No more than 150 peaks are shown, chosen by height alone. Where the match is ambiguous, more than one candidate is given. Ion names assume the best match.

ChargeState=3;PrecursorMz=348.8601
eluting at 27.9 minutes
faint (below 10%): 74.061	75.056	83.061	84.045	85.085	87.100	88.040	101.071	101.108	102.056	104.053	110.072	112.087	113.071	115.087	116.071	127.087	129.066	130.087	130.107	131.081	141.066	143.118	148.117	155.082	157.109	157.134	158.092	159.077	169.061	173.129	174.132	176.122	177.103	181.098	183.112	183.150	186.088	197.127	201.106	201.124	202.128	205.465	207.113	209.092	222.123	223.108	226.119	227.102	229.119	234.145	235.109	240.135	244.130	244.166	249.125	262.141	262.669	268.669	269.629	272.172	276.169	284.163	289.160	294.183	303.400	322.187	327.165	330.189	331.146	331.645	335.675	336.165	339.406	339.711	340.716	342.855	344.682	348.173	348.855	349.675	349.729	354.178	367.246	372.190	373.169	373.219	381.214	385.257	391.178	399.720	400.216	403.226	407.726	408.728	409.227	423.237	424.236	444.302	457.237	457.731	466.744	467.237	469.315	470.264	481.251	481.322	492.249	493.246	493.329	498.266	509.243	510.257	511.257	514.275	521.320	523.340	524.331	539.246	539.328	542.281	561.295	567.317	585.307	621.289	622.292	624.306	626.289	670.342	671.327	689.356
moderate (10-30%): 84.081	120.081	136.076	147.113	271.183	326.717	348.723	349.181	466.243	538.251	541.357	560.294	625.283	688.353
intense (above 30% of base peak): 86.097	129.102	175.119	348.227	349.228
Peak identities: imm. L/I 86.097; y1 175.119; imm. K-NH3 84.081; y4 560.294; imm. F 120.081; y7^2+ 466.243; y5 688.353; imm. H 110.072; y3 423.237; imm. Q-NH3 84.045; imm. T 74.061; y6^2+ 408.728; a2 201.124; y7-H2O^2+ 457.237; imm. R-NH3 112.087; y7-NH3^2+ 457.731; y1-NH3 158.092; y7^2+ M+1 466.744; y2 322.187; imm. Q 101.071; y5-NH3^2+ 336.165; y4 M+1 561.295; y4-H2O 542.281; y6^2+ M+1 409.227; y5-H2O^2+ 335.675; y5-NH3 671.327; y5 M+1 689.356; imm. L/I M+1 87.100; DKQ internal 372.190; y6-NH3^2+ 400.216; y1-H2O 157.109; y5-H2O 670.342; y1 M+1 176.122; imm. K-NH3 M+1 85.085; imm. K 101.108; imm. D 88.040; y6-H2O^2+ 399.720; prec^3+ 348.855; y3 M+1 424.236; y5^2+ 344.682; b2 229.119; prec-H2O^3+ 342.855; DKQH internal 509.243
Putative peptide: LDKQHTFR
Match probability: 0.99
Alternative assignments: -
Modified residues: none; Molecular formula: C46H73N15O13; Theoretical neutral mass: 1043.5512 Da; From protein: Eukaryotic translation initiation factor 3 subunit B (EIF3B, P55884); Position in protein: 255-262; Measured neutral mass: 1043.558 Da

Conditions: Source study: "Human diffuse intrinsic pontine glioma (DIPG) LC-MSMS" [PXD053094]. Derived from Homo sapiens. Peptides were produced with trypsin as the protease. MS/MS on Q Exactive HF, fragmentation by HCD.